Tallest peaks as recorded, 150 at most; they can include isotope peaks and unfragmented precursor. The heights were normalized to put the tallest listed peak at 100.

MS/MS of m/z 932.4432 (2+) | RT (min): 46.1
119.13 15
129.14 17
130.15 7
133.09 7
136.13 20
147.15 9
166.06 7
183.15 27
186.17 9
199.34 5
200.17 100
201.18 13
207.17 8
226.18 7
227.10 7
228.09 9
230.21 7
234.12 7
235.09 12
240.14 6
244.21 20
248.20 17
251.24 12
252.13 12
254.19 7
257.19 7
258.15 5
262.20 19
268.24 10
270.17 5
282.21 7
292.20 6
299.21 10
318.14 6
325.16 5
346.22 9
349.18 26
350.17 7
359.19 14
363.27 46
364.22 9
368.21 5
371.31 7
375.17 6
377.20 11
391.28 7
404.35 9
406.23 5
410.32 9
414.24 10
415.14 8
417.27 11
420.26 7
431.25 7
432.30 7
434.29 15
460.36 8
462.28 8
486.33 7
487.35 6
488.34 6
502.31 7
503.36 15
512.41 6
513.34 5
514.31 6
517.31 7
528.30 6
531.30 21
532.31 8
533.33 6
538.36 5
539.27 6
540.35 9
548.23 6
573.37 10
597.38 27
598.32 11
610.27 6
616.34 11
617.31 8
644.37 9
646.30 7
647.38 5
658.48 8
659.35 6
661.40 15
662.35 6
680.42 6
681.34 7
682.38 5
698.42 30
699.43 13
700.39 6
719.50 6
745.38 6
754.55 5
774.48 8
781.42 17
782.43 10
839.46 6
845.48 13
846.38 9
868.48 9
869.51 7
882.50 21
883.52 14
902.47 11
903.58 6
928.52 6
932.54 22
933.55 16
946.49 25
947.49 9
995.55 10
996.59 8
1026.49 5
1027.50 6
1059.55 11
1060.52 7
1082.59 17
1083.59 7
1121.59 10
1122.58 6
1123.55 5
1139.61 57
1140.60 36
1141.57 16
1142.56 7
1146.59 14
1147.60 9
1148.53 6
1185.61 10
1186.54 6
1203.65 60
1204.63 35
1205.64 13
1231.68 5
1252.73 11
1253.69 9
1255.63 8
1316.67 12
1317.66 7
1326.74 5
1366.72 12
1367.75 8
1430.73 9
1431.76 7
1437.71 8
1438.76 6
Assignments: 129.14 = y1-H2O; 136.13 = immonium Y; 147.15 = y1; 183.15 = b2-NH3; 200.17 = b2; 230.21 = y2-H2O; 248.20 = y2; 346.22 = b3-NH3; 363.27 = b3; 364.22 = b3 isotope; 377.20 = y3; 406.23 = a4; 417.27 = b4-NH3; 434.29 = b4; 531.30 = b5-NH3; 532.31 = b5-NH3 isotope; 540.35 = y4; 548.23 = b5; 597.38 = y5; 598.32 = y5 isotope; 644.37 = b6-NH3; 661.40 = b6; 662.35 = b6 isotope; 680.42 = y6-H2O; 681.34 = y6-NH3; 698.42 = y6; 699.43 = y6 isotope; 845.48 = y7; 846.38 = y7 isotope; 928.52 = y8-H2O; 946.49 = y8; 947.49 = y8 isotope; 1059.55 = y9; 1060.52 = y9 isotope; 1146.59 = y10; 1147.60 = y10 isotope; 1185.61 = y11-H2O; 1203.65 = y11; 1204.63 = y11 isotope; 1316.67 = y12; 1317.66 = y12 isotope; 1430.73 = y13; 1431.76 = y13 isotope
Best candidate: AQYANLGSLTM[+15.9949]TGYETK, probability 99%
Modified residues: oxidation on M11
Molecular formula: C80H126N20O29S
Calculated mass: 1862.8720 Da
Bond coverage: 15 of 16
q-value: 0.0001
Observed mass: 1862.872 Da
Stretches of unproven order: A1-Q2

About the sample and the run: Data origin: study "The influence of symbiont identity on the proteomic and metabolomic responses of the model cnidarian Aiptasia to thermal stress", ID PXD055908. Taxon: Exaiptasia diaphana. Conditions of this sample: material: host tissue fraction (symbionts removed). Peptides were produced with trypsin as the protease. The peptide ions were fragmented by HCD; the mass spectrometer was Orbitrap Fusion Lumos. MS2 resolution: low (0.5 m/z tolerance).